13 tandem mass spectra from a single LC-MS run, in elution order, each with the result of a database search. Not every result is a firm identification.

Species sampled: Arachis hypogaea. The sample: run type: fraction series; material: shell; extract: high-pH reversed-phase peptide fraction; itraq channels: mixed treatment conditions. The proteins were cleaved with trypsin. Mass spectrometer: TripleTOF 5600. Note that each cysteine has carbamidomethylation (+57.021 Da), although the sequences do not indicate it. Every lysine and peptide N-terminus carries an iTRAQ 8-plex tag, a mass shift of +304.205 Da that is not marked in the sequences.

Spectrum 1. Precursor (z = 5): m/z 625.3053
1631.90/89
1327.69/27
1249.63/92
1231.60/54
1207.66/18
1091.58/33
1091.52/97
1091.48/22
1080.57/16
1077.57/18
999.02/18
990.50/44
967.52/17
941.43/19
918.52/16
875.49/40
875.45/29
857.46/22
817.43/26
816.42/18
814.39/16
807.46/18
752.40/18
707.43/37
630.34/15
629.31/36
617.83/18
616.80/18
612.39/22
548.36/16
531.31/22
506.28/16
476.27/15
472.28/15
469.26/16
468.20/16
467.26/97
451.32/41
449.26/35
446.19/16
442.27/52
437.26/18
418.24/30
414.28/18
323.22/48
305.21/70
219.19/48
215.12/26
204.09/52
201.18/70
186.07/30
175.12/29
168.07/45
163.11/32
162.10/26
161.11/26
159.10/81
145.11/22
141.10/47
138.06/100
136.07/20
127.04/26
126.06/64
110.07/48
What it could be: no confident match

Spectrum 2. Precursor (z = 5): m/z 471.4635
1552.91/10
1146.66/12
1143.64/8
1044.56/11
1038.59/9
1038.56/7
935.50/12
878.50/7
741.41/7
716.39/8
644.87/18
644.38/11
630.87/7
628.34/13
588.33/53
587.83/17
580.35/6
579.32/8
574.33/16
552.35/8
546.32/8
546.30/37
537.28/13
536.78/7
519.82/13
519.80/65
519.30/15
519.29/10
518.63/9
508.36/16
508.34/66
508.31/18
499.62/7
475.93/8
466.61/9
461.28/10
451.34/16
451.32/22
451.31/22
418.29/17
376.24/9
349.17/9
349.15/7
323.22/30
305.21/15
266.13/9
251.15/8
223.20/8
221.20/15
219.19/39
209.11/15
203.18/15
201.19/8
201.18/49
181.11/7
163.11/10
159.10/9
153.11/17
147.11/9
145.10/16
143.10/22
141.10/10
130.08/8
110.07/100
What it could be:
  EHGIHGHVFAGAGNITK (prob. 0.90)
Modifications: only the fixed ones; Chemical formula: C91[13C]14H165N31[15N]2O28; Calculated monoisotopic mass: 2352.2912 Da; Share of listed intensity explained: 16%
Assigned peaks:
mz,ion
110.07,Imm-H
305.21,tag ion
451.32,y1
536.78,b7^2
628.34,b3
741.41,b4
935.50,b6

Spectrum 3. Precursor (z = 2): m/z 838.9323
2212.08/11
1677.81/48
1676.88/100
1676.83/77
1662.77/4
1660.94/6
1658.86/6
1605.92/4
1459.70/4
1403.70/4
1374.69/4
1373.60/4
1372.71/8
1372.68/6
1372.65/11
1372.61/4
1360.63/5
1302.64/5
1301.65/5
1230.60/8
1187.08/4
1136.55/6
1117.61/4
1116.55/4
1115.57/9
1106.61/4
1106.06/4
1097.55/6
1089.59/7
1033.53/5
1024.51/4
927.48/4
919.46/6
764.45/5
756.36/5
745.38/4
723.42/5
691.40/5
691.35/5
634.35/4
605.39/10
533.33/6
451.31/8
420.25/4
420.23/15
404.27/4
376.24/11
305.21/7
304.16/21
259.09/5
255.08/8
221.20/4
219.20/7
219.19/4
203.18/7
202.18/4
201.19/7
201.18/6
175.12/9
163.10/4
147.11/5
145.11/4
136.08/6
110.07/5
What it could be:
  AADELQALQEER (prob. 0.90)
Modifications: only the fixed ones; Chemical formula: C63[13C]7H117N20[15N]O26; Calculated monoisotopic mass: 1675.8684 Da; Share of listed intensity explained: 31%
Assigned peaks:
mz,ion
175.12,y1
304.16,y2
305.21,tag ion
376.24,b1
691.35,b4
745.38,y6
1097.55,y9-H2O
1115.57,y9
1230.60,y10
1301.65,y11
1676.88,prec

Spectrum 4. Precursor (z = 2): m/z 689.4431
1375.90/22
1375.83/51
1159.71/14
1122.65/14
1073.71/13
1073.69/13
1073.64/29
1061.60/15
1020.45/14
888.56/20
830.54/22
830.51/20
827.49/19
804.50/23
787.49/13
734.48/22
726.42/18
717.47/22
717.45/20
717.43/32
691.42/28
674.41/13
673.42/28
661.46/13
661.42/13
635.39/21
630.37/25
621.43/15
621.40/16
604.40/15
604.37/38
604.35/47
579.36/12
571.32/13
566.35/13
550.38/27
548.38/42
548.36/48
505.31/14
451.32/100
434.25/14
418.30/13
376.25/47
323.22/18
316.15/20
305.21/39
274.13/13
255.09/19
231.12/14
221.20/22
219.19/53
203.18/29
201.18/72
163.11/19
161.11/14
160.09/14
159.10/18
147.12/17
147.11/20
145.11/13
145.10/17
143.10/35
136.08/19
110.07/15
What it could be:
  ALDLIPK (prob. 0.90)
Modifications: only the fixed ones; Chemical formula: C50[13C]14H112N14[15N]2O16; Calculated monoisotopic mass: 1376.8853 Da; Share of listed intensity explained: 18%
Assigned peaks:
mz,ion
376.25,b1
451.32,y1
548.38,y2
604.37,b3
661.46,y3
717.45,b4
830.54,b5

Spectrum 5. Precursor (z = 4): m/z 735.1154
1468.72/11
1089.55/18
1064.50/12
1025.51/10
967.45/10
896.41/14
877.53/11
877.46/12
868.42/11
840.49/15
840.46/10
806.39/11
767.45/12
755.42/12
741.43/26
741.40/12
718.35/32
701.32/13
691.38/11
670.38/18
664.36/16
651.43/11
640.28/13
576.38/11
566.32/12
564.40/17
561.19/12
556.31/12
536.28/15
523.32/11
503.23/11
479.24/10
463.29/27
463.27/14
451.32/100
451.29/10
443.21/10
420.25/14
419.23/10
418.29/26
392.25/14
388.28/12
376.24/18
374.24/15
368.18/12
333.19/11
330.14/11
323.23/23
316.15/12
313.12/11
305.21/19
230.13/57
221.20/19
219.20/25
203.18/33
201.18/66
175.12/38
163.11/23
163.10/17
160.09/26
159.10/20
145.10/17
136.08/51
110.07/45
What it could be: unassigned

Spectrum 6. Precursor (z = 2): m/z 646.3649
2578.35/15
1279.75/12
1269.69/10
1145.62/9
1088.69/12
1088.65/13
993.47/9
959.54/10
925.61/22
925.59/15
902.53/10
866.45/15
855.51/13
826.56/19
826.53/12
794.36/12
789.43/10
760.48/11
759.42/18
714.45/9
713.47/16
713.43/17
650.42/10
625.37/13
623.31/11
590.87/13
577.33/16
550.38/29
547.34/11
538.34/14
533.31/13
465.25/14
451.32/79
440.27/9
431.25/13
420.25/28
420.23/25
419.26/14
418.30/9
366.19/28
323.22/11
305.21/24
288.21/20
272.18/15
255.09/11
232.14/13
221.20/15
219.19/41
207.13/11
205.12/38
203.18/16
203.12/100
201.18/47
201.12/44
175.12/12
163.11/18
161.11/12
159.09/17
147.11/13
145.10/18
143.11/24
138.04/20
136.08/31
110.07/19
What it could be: none found

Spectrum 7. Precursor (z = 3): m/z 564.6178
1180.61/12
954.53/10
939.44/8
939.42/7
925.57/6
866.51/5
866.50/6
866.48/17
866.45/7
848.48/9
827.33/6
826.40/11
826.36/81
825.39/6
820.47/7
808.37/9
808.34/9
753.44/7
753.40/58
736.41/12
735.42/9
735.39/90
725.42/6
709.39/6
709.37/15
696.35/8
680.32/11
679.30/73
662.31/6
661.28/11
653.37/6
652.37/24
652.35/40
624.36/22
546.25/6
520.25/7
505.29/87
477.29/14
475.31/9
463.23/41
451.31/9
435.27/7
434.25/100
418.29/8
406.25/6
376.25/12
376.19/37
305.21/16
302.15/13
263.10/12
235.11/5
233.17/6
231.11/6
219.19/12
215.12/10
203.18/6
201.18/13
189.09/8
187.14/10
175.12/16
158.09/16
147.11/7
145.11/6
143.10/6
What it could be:
  EAFTLFDTSGSGR (prob. 0.99)
Modifications: only the fixed ones; Chemical formula: C67[13C]7H114N19[15N]O25; Calculated monoisotopic mass: 1690.8469 Da; Share of listed intensity explained: 68%
Assigned peaks:
mz,ion
158.09,y1-NH3
175.12,y1
215.12,y2-NH3
302.15,y3-NH3
305.21,tag ion
376.19,y4
406.25,a1
434.25,b1
463.23,y5
477.29,a2
505.29,b2
546.25,y6-H2O
624.36,a3
652.35,b3
661.28,y7-H2O
679.30,y7
735.39,b4-H2O
753.40,b4
808.37,y8-H2O
826.36,y8
848.48,b5-H2O
866.50,b5
939.44,y9

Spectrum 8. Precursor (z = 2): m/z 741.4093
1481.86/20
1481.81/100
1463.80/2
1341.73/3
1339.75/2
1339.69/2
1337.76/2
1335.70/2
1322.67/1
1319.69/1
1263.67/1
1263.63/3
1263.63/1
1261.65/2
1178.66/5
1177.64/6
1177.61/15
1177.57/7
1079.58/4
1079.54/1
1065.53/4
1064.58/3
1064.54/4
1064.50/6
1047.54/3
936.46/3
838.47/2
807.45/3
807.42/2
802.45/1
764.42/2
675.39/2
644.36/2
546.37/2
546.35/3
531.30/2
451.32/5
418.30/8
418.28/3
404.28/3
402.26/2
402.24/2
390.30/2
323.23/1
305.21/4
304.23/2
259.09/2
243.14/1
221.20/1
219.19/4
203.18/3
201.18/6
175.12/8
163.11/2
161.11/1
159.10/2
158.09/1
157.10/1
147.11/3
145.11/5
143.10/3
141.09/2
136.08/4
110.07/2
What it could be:
  LQEYLEQVR (prob. 0.90)
Modifications: only the fixed ones; Chemical formula: C59[13C]7H108N17[15N]O20; Calculated monoisotopic mass: 1480.8192 Da; Share of listed intensity explained: 14%
Assigned peaks:
mz,ion
136.08,Imm-Y
158.09,y1-NH3
175.12,y1
390.30,a1
418.30,b1
531.30,y4
546.35,b2
644.36,y5
675.39,b3
807.45,y6
838.47,b4
936.46,y7
1064.54,y8

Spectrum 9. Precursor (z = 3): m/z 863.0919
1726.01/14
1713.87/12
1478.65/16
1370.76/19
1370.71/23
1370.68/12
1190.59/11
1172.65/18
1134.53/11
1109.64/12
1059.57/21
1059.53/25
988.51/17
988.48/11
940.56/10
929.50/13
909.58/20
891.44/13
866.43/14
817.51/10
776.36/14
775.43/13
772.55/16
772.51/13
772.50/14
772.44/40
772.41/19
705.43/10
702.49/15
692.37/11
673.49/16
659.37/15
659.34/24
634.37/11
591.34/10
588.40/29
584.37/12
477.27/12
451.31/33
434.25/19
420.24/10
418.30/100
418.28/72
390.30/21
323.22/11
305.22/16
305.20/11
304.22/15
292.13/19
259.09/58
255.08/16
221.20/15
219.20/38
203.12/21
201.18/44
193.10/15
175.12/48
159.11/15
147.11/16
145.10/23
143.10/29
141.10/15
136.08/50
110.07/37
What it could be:
  LLGIAHAENDDDQQAIAAMMR (prob. 0.90)
Modifications: only the fixed ones; Chemical formula: C101[13C]7H179N32[15N]O36S2; Calculated monoisotopic mass: 2586.2837 Da; Share of listed intensity explained: 24%
Assigned peaks:
mz,ion
110.07,Imm-H
175.12,y1
390.30,a1
418.30,b1
588.40,b3
692.37,y6
772.51,b5
891.44,y8
909.58,b6
1109.64,b8
1134.53,y10
1478.65,y13

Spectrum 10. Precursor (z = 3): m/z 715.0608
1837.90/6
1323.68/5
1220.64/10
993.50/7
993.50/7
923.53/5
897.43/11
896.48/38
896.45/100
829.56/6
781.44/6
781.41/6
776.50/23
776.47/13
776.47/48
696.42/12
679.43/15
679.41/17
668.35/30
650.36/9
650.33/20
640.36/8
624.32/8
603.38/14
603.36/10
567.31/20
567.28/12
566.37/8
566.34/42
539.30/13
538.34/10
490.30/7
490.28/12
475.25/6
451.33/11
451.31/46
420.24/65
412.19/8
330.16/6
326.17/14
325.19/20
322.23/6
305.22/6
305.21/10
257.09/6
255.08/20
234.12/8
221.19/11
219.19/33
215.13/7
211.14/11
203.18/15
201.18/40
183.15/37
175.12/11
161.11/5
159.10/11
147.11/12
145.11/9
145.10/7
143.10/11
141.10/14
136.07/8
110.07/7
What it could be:
  DFTLDPINFPLDK (prob. 0.99)
Modifications: only the fixed ones; Chemical formula: C86[13C]14H155N21[15N]2O28; Calculated monoisotopic mass: 2142.1822 Da; Share of listed intensity explained: 41%
Assigned peaks:
mz,ion
325.19,int(PIN)
330.16,int(TLD)
420.24,b1
451.31,y1
539.30,a2
566.34,y2
567.31,b2
640.36,a3
650.33,b3-H2O
668.35,b3
679.43,y3
776.47,y4
781.44,b4
896.45,b5
923.53,y5
993.50,b6
1220.64,b8

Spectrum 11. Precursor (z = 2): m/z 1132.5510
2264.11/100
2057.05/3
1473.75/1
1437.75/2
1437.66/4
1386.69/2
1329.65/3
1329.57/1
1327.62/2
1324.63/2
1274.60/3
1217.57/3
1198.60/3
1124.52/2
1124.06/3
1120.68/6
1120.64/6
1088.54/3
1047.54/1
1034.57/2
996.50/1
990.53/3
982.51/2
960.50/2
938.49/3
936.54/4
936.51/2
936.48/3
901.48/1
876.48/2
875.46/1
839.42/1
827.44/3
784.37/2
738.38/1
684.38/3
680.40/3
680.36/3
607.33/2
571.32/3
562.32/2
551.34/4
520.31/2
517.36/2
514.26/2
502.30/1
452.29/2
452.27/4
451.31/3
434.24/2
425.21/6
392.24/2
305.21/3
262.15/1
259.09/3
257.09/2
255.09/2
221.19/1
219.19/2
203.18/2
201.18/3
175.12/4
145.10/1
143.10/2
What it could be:
  FVEFYGEGMSELPLADR (prob. 0.90)
Modifications: only the fixed ones; Chemical formula: C96[13C]7H154N23[15N]O31S; Calculated monoisotopic mass: 2263.1138 Da; Share of listed intensity explained: 54%
Assigned peaks:
mz,ion
175.12,y1
305.21,tag ion
551.34,b2
571.32,y5
680.40,b3
784.37,y14-NH3^2
990.53,b5
1047.54,b6
1088.54,y10
1124.06,prec-NH3^2
1217.57,y11
1274.60,y12
1437.66,y13
2264.11,prec
Probably co-isolated: SQSMTVEFDGILLDYSR/2 at m/z 1133.05, with b2 520.31, b4 738.38, b5 839.42, y8 936.51, b6 938.49, y10 1198.60

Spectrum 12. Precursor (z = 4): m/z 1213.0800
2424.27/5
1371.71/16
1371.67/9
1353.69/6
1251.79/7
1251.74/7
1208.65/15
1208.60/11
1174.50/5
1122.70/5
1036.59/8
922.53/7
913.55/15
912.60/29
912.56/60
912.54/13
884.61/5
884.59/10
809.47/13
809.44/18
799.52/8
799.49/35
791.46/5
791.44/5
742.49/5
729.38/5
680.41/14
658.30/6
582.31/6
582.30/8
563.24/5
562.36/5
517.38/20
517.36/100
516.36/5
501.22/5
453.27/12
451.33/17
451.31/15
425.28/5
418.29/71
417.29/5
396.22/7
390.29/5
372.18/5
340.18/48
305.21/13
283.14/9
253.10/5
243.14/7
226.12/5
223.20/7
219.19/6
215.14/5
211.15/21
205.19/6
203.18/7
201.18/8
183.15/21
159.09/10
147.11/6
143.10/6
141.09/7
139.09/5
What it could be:
  IVPQGIPLEIEFSDENPLECASSSEWM[+15.9949]VYGDNIETQK (prob. 0.90)
Modifications: oxidation on M27; Chemical formula: C199[13C]14H330N50[15N]2O72S2; Calculated monoisotopic mass: 4848.3611 Da; Share of listed intensity explained: 61%
Assigned peaks:
mz,ion
159.09,Imm-W
226.12,int(PQ)
305.21,tag ion
340.18,int(PLE)
372.18,int(EIE)
390.29,a1
396.22,int(PQGI)
418.29,b1
451.33,y1
453.27,y5-NH3^2
517.36,b2
562.36,y2-NH3
582.31,int(PLEIE)
680.41,y3
729.38,int(PLEIEF)
742.49,b4
791.46,y4-H2O
799.49,b5
809.47,y4
912.56,b6
922.53,y5
1036.59,y6
1122.70,b8
1208.60,prec-H2O^4
1208.65,y8
1251.74,b9
1353.69,y9-H2O
1371.71,y9

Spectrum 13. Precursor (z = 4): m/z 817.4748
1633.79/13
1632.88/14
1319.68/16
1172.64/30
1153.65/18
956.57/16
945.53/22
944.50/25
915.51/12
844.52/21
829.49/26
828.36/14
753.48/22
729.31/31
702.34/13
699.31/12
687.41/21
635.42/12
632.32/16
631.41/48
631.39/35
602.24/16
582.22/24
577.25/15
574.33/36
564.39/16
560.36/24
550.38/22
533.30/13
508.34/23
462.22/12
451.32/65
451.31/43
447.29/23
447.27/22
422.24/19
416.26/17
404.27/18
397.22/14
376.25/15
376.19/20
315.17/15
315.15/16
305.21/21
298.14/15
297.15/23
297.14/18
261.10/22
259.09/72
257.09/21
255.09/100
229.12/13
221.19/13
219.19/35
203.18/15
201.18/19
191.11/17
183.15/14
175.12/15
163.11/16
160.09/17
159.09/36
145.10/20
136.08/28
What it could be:
  AALAPTPLNPPNLPLVLNSITSFAVK (prob. 0.90)
Modifications: only the fixed ones; Chemical formula: C138[13C]14H252N36[15N]2O40; Calculated monoisotopic mass: 3265.9263 Da; Share of listed intensity explained: 16%
Assigned peaks:
mz,ion
305.21,tag ion
376.25,b1
447.29,b2
451.32,y1
550.38,y2
560.36,b3
631.41,b4
956.57,y6